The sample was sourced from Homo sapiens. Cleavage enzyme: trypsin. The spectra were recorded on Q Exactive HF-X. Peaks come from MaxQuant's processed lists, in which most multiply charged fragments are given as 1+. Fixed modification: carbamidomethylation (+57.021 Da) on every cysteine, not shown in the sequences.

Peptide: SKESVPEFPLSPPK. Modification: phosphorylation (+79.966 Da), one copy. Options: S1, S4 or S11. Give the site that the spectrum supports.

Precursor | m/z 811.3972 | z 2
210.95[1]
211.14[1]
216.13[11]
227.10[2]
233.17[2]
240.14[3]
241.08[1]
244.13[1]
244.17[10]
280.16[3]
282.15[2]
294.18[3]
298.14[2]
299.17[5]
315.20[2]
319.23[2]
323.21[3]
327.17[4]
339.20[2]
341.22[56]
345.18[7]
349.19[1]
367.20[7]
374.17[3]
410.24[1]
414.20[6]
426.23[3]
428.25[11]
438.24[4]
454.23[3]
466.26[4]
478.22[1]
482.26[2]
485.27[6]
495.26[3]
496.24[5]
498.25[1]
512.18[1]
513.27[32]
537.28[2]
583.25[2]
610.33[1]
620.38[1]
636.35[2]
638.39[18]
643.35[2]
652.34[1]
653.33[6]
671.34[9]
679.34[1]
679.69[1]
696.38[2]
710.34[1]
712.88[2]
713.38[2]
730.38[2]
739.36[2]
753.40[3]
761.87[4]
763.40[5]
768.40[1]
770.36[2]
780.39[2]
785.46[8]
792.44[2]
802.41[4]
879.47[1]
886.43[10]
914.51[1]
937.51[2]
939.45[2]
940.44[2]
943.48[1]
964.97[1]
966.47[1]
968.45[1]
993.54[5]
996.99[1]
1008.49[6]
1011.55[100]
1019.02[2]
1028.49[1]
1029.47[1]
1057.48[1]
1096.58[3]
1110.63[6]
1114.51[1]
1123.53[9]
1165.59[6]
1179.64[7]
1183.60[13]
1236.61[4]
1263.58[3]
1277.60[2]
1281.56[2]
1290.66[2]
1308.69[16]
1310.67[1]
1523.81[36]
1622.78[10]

Site = S4; peptide = SKES[+79.9663]VPEFPLSPPK. Take b2 at 216.13, b3 at 345.18 and y11 at 1277.60: this evidence fits S4 and not S1. On the basis of y4 at 428.25, y6 at 638.39 and y9 at 1011.55, the site that fits is S4, not S11.

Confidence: very high
Fragment annotation: 211.14 int(PL), 216.13 b2, 227.10 int(PE), 244.17 y2, 282.15 int(SPP), 323.21 y3-H2O, 327.17 b3-H2O, 341.22 y3, 345.18 b3, 374.17 int(PEF), 410.24 y4-H2O, 414.20 b4-H3PO4, 428.25 y4, 512.18 b4, 513.27 b5-H3PO4, 610.33 b6-H3PO4, 620.38 y6-H2O, 638.39 y6, 671.34 int(PEFPLS), 739.36 b7-H3PO4, 785.46 y7, 886.43 b8-H3PO4, 914.51 y8, 993.54 y9-H2O, 1011.55 y9, 1096.58 b10-H3PO4, 1110.63 y10, 1179.64 y11-H3PO4, 1183.60 b11-H3PO4, 1263.58 b11-H2O, 1277.60 y11, 1281.56 b11, 1308.69 y12-H3PO4